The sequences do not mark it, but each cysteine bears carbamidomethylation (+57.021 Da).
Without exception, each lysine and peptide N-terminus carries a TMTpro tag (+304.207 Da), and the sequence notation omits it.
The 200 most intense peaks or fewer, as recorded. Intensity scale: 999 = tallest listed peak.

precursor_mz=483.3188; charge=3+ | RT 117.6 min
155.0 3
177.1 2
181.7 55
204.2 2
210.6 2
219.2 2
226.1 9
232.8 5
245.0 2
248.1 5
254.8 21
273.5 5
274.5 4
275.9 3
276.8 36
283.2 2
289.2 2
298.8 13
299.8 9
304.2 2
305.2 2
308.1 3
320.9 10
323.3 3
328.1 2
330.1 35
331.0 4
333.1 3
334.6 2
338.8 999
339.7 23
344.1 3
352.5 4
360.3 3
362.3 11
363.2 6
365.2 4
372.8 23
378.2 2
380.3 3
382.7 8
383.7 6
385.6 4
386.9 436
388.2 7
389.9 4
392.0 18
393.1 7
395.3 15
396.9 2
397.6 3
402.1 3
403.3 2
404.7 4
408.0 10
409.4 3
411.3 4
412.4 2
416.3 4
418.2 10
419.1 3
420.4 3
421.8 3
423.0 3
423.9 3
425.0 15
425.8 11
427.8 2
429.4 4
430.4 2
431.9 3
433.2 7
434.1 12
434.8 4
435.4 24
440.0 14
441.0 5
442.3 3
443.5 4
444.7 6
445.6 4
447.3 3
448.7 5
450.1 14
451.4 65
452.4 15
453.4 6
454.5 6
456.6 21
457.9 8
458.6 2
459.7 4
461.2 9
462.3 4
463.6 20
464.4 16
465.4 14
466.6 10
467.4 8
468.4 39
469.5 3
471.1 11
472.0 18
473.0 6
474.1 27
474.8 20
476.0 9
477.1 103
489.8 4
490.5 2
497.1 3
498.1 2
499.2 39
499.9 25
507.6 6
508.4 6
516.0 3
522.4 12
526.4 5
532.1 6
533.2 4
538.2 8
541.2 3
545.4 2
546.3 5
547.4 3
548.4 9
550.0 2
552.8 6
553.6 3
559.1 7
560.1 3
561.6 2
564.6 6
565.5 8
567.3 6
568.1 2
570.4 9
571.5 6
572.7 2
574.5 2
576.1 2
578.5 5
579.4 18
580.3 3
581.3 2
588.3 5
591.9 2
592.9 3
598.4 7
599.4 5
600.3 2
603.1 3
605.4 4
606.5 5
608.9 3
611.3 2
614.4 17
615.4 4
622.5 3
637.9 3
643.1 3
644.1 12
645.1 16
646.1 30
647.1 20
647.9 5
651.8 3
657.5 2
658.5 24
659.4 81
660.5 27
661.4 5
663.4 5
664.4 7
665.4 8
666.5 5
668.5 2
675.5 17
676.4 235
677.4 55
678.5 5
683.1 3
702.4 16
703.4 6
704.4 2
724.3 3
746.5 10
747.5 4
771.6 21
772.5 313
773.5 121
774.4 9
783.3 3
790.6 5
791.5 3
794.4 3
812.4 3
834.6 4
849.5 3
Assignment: LQIIPGAK 99%
Modified residues: only the fixed ones; Elemental formula: C55[13C]14H120N12[15N]4O16; Calculated monoisotopic mass: 1446.9419 Da; Error: -5.1 ppm; Explained intensity: 64%; From protein: DmX-like protein 1 (DMXL1, Q9Y485); Species: Homo sapiens; Neutral mass: 1446.935 Da
Fragment annotation: 451.4 y1, 676.4 y4, 338.8 y4++, 659.4 b3, 772.5 b4, 386.9 b4++, 435.4 b5++, 477.1 parent-H2O+++, 452.4 y1 isotope, 660.5 b3 isotope, 677.4 y4 isotope, 773.5 b4 isotope

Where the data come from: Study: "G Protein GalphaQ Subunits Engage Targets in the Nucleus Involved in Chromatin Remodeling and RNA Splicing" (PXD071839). Organism of origin: Homo sapiens. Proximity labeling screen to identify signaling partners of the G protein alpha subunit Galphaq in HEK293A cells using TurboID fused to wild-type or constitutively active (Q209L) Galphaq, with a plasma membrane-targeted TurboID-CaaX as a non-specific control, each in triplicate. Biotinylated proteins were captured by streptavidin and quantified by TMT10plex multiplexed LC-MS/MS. Proteins were cut into peptides with trypsin. Fragmentation: CID; instrument: Orbitrap Fusion. Fragment m/z values are accurate only to about 0.5.